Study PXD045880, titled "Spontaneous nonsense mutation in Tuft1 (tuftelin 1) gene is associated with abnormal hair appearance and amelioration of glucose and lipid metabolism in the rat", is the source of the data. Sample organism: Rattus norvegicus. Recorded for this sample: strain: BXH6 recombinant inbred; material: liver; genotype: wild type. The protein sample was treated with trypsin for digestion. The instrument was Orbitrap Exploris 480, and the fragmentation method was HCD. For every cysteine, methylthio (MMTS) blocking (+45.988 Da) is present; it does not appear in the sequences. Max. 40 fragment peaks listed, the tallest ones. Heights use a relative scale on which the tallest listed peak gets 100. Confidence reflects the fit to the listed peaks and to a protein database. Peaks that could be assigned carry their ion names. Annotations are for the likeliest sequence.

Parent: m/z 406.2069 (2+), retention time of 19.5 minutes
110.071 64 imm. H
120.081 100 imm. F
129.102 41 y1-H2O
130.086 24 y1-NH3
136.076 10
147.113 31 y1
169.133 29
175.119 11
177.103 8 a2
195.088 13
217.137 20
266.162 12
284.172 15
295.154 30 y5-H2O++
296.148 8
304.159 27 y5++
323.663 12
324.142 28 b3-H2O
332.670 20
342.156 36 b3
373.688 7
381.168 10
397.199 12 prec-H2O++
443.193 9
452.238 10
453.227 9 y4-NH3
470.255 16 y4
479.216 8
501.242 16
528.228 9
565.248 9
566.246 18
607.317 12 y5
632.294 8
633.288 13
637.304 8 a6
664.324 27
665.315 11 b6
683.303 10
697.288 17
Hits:
#1 GFHEPPK, probability 0.70
#2 anything else, probability 0.30